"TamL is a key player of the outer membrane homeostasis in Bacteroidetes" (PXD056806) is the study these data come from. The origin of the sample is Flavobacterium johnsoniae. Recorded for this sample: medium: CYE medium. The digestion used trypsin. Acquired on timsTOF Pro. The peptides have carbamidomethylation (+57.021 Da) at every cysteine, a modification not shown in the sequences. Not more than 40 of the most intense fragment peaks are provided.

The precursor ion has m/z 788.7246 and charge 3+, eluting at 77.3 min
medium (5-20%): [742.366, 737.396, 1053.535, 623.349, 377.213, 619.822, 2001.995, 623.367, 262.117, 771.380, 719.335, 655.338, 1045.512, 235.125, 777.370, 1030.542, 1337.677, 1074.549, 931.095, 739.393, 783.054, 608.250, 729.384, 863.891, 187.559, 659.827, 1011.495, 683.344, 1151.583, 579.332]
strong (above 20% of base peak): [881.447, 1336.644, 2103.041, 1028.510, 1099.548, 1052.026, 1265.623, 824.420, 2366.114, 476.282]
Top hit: NFTDGALKDFGVAFGSNFVTTR 99%
PTMs: none; Chemical formula: C107H158N28O33; Error: -1.1 ppm; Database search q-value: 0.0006; Source protein: Iron complex outermembrane recepter protein (SAMN05444388_11214, A0A1M5TRN1); Order not shown by the fragments: N1-F2, D4-L7, K8-V12, T20-R22
Ions assigned:
* 881.447 = y8
* 1336.644 = b13
* 2103.041 = y20
* 1028.510 = y9
* 1099.548 = y10
* 1052.026 = y20(2+)
* 1265.623 = b12
* 824.420 = y7
* 476.282 = y4
* 742.366 = b14(2+)
* 737.396 = y6
* 623.349 = y5
* 377.213 = y3
* 2001.995 = y19
* 262.117 = b2
* 719.335 = b7
* 783.054 = precursor-NH3(3+)
* 659.827 = b13-H2O(2+)
* 1011.495 = y9-NH3